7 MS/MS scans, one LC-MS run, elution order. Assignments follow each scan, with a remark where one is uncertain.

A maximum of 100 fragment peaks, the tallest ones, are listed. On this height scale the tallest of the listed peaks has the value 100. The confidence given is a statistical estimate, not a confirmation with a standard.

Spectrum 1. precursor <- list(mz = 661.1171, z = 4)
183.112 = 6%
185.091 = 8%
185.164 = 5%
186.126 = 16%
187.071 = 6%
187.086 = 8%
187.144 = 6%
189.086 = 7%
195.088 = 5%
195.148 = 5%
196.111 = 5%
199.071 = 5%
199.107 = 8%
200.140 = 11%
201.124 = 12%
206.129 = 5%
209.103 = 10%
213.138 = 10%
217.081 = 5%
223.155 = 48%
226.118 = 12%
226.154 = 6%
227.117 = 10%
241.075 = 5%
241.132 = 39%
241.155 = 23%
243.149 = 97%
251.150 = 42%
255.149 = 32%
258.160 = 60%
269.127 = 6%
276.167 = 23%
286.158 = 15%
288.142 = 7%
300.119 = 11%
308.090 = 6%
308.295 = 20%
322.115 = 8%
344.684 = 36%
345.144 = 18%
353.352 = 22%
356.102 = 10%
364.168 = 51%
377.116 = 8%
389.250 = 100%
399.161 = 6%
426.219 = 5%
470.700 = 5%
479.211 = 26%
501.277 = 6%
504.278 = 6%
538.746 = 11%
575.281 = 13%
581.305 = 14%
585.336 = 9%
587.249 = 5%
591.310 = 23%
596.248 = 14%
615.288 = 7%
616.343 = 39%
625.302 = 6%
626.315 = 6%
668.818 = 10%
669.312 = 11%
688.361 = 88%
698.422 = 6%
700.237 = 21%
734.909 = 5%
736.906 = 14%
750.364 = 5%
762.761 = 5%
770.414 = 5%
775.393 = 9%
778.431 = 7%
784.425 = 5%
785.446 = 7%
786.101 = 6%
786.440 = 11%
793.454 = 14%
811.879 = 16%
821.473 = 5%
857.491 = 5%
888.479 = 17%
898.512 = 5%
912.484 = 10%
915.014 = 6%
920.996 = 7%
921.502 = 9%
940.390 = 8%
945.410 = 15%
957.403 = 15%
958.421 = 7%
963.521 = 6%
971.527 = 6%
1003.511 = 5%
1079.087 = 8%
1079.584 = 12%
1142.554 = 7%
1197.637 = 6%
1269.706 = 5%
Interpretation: WVAKNTNNKISRLLDSLPSDTRL, near certain
Modifications: none; Molecular formula: C115H193N35O36; Precursor mass error: +1.7 ppm; Cleavages seen: 12 of 22; Protein match: Plasma protease C1 inhibitor (SERPING1, P05155); Order not fixed by the main ion series: W1-V2, A3-K4, N5-N8, S11-L14, T21-L23
Peak annotations: 389.25 (y3), 504.28 (y4), 591.31 (y5), 688.36 (y6), 344.68 (y6++), 888.48 (y8), 1003.51 (y9), 736.91 (y13++), 793.45 (y14++), 857.49 (y15++), 1079.09 (y19++), 786.10 (y21+++), 286.16 (b2), 243.15 (b4++), 921.00 (b16++), 186.13 (y3-H2O++), 784.43 (y7-NH3), 912.48 (b16-NH3++), 258.16 (a2), 300.12 (internal PSD), 786.44 (y21+++ isotope), 921.50 (b16++ isotope), 1079.58 (y19++ isotope)

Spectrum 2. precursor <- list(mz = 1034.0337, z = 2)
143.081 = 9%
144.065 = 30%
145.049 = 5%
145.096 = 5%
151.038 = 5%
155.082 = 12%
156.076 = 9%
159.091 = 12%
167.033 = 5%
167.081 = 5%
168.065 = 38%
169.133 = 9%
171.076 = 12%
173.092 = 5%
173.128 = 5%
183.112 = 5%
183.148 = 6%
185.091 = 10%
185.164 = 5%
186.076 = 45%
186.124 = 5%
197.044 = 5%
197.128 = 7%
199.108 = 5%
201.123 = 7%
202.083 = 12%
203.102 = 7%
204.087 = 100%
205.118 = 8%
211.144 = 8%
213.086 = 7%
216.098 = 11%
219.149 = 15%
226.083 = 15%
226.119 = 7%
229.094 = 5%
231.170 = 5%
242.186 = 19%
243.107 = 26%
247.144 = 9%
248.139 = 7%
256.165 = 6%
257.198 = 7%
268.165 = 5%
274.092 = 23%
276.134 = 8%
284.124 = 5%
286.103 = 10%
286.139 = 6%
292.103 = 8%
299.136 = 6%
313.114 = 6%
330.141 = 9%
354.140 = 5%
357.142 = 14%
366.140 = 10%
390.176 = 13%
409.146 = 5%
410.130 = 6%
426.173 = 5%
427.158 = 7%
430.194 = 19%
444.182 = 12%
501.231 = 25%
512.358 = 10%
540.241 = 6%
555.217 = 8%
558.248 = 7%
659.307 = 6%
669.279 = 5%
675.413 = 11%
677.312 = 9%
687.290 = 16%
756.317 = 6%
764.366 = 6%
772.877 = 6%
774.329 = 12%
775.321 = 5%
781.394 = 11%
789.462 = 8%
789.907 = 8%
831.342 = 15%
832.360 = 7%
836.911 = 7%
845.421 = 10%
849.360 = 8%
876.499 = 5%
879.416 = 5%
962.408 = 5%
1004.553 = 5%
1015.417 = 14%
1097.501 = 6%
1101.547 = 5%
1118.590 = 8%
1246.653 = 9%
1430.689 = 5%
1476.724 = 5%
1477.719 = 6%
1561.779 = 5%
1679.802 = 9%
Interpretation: AALKKYNSQNQSNNQFVL, very likely
Modifications: none; Molecular formula: C90H143N27O29; Precursor mass error: -0.8 ppm; Cleavages seen: 12 of 17; Protein match: Kininogen-1 (KNG1, P01042); Order not fixed by the main ion series: S12-N14, V17-L18
Peak annotations: 231.17 (y2), 143.08 (b2), 256.17 (b3), 512.36 (b5), 675.41 (b6), 789.46 (b7), 876.50 (b8), 1004.55 (b9), 1118.59 (b10), 1246.65 (b11), 1561.78 (b14), 781.39 (b14++), 845.42 (b15++), 1101.55 (b10-NH3), 1430.69 (b13-NH3), 772.88 (b14-NH3++), 836.91 (b15-NH3++)

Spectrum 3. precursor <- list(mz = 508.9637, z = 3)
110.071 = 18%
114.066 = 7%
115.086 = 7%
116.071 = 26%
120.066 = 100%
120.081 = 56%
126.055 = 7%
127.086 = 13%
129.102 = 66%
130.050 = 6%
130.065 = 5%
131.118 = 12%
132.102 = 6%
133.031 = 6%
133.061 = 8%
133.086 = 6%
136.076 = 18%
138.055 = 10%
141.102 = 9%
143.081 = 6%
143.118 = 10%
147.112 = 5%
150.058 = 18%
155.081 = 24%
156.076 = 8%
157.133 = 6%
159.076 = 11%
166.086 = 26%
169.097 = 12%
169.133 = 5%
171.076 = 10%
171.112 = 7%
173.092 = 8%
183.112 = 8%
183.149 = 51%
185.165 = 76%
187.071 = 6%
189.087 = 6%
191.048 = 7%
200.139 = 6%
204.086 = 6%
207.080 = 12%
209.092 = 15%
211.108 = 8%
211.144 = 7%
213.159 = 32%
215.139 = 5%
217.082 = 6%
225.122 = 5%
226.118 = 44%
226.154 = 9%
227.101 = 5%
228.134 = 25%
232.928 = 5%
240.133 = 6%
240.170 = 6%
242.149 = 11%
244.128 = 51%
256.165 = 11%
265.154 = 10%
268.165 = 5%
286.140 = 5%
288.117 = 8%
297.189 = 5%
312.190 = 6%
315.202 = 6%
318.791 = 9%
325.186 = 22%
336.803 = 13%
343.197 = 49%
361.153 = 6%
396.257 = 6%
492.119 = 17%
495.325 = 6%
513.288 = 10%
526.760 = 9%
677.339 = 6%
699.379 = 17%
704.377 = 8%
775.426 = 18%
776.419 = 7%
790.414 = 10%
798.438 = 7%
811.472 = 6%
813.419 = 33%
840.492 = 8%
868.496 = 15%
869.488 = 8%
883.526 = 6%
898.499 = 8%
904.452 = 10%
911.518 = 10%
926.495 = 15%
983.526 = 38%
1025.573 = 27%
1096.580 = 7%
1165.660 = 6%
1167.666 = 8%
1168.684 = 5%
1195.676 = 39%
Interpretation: VIDQSRVLNLGPIT, near certain
Modifications: none; Molecular formula: C67H117N19O21; Precursor mass error: +1.4 ppm; Cleavages seen: 7 of 13; Protein match: Uromodulin (UMOD, P07911); Order not fixed by the main ion series: V1-I2, D3-R6, L10-G11, P12-I13
Peak annotations: 120.07 (y1), 213.16 (b2), 699.38 (b6), 798.44 (b7), 911.52 (b8), 1025.57 (b9), 513.29 (b9++), 1195.68 (b11), 215.14 (y2-H2O), 312.19 (y3-H2O), 185.17 (a2), 268.17 (internal LGP)

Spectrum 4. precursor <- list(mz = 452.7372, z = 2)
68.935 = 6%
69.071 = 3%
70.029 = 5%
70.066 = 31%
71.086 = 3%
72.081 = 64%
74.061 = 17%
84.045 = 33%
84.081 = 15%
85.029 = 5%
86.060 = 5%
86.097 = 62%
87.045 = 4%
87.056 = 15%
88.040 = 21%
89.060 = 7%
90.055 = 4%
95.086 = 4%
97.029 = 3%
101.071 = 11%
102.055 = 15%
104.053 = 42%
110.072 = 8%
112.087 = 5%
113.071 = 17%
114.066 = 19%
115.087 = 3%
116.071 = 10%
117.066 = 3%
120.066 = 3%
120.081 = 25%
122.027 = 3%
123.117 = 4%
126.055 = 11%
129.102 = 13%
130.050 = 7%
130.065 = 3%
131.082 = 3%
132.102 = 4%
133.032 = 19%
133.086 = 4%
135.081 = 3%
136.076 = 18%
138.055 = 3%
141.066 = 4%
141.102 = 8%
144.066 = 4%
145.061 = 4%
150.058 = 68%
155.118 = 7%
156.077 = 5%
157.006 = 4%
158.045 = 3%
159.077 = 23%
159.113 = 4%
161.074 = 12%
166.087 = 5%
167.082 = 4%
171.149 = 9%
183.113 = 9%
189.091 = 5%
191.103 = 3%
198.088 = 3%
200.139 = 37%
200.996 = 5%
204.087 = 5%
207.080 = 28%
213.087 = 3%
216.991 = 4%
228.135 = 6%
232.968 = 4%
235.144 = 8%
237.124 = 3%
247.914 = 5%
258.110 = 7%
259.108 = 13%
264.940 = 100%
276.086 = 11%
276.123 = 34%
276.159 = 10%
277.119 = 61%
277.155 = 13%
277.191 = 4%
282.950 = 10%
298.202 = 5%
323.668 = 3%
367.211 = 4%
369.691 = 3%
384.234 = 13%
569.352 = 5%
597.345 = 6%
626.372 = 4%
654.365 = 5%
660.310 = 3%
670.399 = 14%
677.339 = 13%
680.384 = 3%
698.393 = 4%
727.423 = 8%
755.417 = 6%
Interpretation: NIRVGGTGM, likely
Peak annotations: 150.06 (y1), 207.08 (y2), 677.34 (y7), 228.14 (b2), 384.23 (b3), 597.35 (b6), 698.39 (b7), 755.42 (b8), 660.31 (y7-NH3), 367.21 (b3-NH3), 680.38 (b7-H2O), 87.06 (a1), 200.14 (a2), 569.35 (a6), 670.40 (a7), 727.42 (a8), 72.08 (imm V), 74.06 (imm T), 86.10 (imm L/I), 104.05 (imm M), 112.09 (imm R-NH3)

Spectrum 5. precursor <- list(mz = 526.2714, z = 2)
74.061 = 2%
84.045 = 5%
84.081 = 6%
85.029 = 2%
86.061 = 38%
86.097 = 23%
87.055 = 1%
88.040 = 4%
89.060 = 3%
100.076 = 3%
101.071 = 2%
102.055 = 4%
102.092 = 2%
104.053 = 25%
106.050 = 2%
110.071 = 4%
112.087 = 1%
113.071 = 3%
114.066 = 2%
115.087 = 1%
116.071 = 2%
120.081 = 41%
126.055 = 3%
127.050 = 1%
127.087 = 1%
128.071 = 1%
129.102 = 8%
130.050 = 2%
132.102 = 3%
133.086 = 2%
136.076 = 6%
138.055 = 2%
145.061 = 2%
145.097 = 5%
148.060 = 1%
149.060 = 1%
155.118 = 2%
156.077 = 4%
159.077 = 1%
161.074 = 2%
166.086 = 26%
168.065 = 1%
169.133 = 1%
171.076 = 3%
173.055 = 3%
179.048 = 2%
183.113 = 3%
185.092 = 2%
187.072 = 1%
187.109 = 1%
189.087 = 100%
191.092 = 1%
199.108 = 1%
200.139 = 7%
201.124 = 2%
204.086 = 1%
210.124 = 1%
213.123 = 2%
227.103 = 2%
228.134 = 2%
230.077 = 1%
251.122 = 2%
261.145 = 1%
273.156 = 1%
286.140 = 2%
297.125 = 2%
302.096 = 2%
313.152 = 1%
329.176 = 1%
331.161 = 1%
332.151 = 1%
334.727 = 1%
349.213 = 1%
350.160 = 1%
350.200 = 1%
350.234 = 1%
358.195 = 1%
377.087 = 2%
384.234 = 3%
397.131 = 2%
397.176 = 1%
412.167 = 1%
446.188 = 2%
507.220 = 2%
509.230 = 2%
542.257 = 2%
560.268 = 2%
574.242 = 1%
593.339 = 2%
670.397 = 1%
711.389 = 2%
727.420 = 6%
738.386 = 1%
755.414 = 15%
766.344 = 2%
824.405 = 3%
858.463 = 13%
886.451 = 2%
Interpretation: NIRVGGTGMF, long shot
Peak annotations: 166.09 (y1), 297.13 (y2), 824.41 (y8), 228.13 (b2), 384.23 (b3), 755.41 (b8), 886.45 (b9), 210.12 (b2-H2O), 738.39 (b8-NH3), 87.06 (a1), 200.14 (a2), 727.42 (a8), 858.46 (a9), 74.06 (imm T), 86.10 (imm L/I), 104.05 (imm M), 112.09 (imm R-NH3), 120.08 (imm F)

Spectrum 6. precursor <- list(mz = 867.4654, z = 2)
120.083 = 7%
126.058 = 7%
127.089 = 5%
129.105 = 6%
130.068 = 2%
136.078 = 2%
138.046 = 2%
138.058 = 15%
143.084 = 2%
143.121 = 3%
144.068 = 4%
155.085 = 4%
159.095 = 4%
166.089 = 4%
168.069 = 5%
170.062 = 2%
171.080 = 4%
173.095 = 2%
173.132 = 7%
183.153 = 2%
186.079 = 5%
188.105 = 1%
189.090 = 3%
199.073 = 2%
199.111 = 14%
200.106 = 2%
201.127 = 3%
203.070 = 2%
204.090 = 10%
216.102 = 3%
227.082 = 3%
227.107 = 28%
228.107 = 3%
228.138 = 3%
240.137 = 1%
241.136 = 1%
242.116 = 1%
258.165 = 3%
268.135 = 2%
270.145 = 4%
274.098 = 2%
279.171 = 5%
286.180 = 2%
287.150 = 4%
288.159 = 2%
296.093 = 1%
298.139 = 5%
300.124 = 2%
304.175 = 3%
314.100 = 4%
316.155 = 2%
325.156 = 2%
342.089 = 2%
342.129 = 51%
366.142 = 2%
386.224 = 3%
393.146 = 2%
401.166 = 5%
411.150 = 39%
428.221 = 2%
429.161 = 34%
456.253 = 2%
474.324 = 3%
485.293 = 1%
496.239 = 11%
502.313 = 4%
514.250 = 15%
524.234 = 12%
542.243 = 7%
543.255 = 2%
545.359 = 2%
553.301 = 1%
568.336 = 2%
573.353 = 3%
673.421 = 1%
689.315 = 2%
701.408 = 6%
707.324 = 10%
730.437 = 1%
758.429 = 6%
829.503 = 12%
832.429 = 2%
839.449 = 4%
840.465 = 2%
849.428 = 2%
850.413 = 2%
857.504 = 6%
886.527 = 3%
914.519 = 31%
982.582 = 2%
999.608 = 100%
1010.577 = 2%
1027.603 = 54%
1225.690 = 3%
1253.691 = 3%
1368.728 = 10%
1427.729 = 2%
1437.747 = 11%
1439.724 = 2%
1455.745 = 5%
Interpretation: FRVVAQGVGIPEDSIF, near certain
Modifications: none; Molecular formula: C80H124N20O23; Precursor mass error: +0.8 ppm; Cleavages seen: 12 of 15; Protein match: Protein AMBP (AMBP, P02760); Order not fixed by the main ion series: F1-R2, P11-E12
Peak annotations: 166.09 (y1), 279.17 (y2), 707.32 (y6), 304.18 (b2), 502.31 (b4), 573.35 (b5), 701.41 (b6), 758.43 (b7), 857.50 (b8), 914.52 (b9), 1027.60 (b10), 1253.69 (b12), 1368.73 (b13), 1455.75 (b14), 689.32 (y6-H2O), 287.15 (b2-NH3), 386.22 (b3-NH3), 485.29 (b4-NH3), 840.47 (b8-NH3), 1010.58 (b10-NH3), 1437.75 (b14-H2O), 545.36 (a5), 730.44 (a7), 829.50 (a8), 886.53 (a9), 999.61 (a10), 342.13 (internal PED), 429.16 (internal PEDS), 542.24 (internal PEDSI), 120.08 (imm F)

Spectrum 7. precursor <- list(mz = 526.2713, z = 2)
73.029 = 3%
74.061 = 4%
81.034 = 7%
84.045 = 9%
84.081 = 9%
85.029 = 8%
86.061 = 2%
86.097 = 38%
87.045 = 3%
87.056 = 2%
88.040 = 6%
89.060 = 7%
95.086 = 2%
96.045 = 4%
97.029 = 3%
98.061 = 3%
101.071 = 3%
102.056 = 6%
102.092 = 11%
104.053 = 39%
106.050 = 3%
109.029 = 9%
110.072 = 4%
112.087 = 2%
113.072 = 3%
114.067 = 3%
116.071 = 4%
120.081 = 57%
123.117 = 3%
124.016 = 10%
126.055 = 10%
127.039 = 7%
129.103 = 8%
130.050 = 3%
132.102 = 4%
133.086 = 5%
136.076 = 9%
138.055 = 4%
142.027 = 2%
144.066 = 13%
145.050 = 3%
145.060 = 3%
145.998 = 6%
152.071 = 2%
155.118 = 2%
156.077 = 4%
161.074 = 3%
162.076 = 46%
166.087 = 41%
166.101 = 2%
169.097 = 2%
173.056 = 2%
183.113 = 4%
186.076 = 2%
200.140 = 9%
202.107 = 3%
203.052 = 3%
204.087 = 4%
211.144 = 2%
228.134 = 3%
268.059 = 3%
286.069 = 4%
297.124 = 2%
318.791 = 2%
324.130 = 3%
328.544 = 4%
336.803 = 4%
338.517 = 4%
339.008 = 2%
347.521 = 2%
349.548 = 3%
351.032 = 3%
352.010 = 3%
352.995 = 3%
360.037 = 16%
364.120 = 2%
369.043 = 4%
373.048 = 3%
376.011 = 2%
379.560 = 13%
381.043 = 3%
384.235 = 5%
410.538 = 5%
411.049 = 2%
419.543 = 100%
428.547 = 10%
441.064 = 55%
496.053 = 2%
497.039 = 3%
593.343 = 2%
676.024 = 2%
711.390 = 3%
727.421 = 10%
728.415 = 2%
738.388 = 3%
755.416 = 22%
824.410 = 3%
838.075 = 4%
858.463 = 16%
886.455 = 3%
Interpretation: unassigned

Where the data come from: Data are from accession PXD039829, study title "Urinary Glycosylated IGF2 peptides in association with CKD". Origin (species): Homo sapiens. No protease digestion was performed before the peptides were measured.